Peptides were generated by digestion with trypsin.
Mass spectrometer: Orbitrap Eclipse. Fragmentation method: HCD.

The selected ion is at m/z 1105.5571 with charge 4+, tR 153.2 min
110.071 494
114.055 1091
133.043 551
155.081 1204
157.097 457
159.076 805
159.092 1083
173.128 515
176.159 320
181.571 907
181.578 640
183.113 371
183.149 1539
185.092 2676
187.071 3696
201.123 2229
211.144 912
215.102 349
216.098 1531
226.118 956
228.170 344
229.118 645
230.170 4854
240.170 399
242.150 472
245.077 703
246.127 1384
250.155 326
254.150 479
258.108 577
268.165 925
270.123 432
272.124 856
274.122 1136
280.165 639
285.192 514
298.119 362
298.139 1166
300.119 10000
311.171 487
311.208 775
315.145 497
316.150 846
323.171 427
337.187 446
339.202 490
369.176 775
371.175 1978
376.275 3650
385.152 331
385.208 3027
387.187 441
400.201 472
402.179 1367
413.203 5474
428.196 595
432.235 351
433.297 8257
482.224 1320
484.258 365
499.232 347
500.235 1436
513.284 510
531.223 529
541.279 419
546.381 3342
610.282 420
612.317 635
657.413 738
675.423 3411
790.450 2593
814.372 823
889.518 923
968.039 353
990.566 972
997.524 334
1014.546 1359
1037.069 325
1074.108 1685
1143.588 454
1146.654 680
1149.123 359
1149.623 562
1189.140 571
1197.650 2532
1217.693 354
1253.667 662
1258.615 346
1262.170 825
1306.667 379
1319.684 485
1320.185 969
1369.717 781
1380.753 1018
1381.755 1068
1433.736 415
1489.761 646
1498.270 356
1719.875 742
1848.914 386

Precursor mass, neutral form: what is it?
A neutral mass of 4418.199 Da follows from (m/z − 1.00728) × 4.

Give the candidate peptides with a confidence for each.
{"(ac)-AADISQWAGPLC(cam)LQEVDEPPQHALRVDYAGVTVDELGK(tmt)": 0.99}

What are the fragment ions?
300.119 is b3, 433.297 is y2, 413.203 is b4, 230.170 is cleaved tag, 187.071 is internal AD, 376.275 is y1, 675.423 is y4, 546.381 is y3, 385.208 is a4, 185.092 is b2, 790.450 is y5, 1197.650 is y20 2+, 201.123 is internal IS, 371.175 is internal PLC(cam), 183.149 is internal PL-CO, 216.098 is internal SQ, 500.235 is b5, 246.127 is internal LC(cam)-CO, 402.179 is internal SQW, 482.224 is b5-H2O, 155.081 is internal GP, 298.139 is internal DIS-H2O, 274.122 is internal LC(cam), 114.055 is b1, 159.092 is imm W, 1381.755 is y11 iso1, 1380.753 is y11, 990.566 is y7, 1320.185 is y22 2+ iso1, 226.118 is internal PQ, 268.165 is internal GPL, 889.518 is y6, 211.144 is internal PL, 272.124 is a3, 316.150 is internal DIS, 1262.170 is y21 2+, 814.372 is b7, 159.076 is internal AD-CO, 657.413 is y4-H2O, 245.077 is internal DE, 1146.654 is y9, 1253.667 is y21-NH3 2+, 229.118 is internal DI, 612.317 is internal PLC(cam)LQ, 428.196 is internal GPLC(cam), 258.108 is internal QE, 1189.140 is y20-NH3 2+, 1149.623 is y19 2+ iso1, 133.043 is imm C(cam), 531.223 is internal C(cam)LQE, 173.128 is internal IS-CO, 315.145 is internal QW, 110.071 is imm H, 339.202 is internal AGPL, 1319.684 is y22 2+, 242.150 is internal LQ, 157.097 is a2, 387.187 is internal ADIS, 323.171 is internal PPQ, 610.282 is b6-H2O, 1433.736 is y24 2+, 183.113 is internal IS-H2O, 484.258 is internal PLC(cam)L, 1149.123 is y19 2+, 1217.693 is y10, 968.039 is y16 2+, 215.102 is internal VD

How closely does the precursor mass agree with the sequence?
Using the theoretical m/z of 1105.5587, one obtains an error of -1.4 ppm.

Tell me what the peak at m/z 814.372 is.
That peak, m/z 814.372, is b7: the first 7 residues (AADISQW), charge 1+.

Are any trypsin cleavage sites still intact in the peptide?
The number of missed sites is 1: after R25.

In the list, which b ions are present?
b1, b2, b3, b4, b5 and b7.